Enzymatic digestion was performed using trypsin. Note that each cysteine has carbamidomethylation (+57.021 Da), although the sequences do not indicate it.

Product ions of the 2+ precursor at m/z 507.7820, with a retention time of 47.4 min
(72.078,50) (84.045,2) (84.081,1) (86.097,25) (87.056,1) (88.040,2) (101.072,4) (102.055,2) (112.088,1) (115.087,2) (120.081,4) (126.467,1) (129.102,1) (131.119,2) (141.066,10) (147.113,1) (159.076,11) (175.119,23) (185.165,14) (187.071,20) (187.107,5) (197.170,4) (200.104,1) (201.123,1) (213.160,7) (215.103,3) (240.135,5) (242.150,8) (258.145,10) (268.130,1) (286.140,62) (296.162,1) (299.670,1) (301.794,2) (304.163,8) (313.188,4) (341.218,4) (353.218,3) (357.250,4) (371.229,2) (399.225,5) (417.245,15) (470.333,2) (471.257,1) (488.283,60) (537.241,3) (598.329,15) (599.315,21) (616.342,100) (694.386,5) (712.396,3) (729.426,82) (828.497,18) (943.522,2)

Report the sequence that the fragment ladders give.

Since the precursor at m/z 507.7820 has charge 2+, its neutral mass is 1013.549 Da.

Reading from the C-terminal end, the y series starts at water plus a proton (19.018):
y1 175.119: +156.101 = R
y2 304.163: +129.044 = E
y3 417.245: +113.082 = L/I
y4 488.283: +71.038 = A
y5 616.342: +128.059 = Q
y6 729.426: +113.084 = L/I
y7 828.497: +99.071 = V
y8 943.522: +115.025 = D
From the final y ion to the full peptide (MH+): 71.03 = A

Reading the b ions from the N-terminus, with a proton (1.007) as the start:
b 187.071: +186.064 = a gap that may be W, or A + D, or E + G (this step gives no order)
b 286.140: +99.069 = V
b 399.225: +113.085 = L/I

The matching peptide is ADVLQALER; 1013.551 Da is its calculated mass. The ladders do not distinguish L from I.

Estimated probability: 99%
Ions assigned: y1 175.119 | y2 304.163 | y3 417.245 | y4 488.283 | y5 616.342 | y6 729.426 | y7 828.497 | y8 943.522 | b2 187.071 | b3 286.140 | b4 399.225 | y4-17 471.257 | y5-17 599.315 | y5-18^2+ 299.670 | y6-17 712.396 | b3-18 268.130 | a2 159.076 | a3 258.145 | a4 371.229 | int(VL-28) 185.165 | int(DV-28) 187.107 | int(QA) 200.104 | int(VL) 213.160 | int(DV) 215.103 | int(LQ) 242.150 | int(LQA) 313.188 | int(VLQ) 341.218 | imm(E-18) 84.045 | imm(L/I) 86.097 | imm(D) 88.040 | imm(Q) 101.072 | imm(E) 102.055 | imm(R-17) 112.088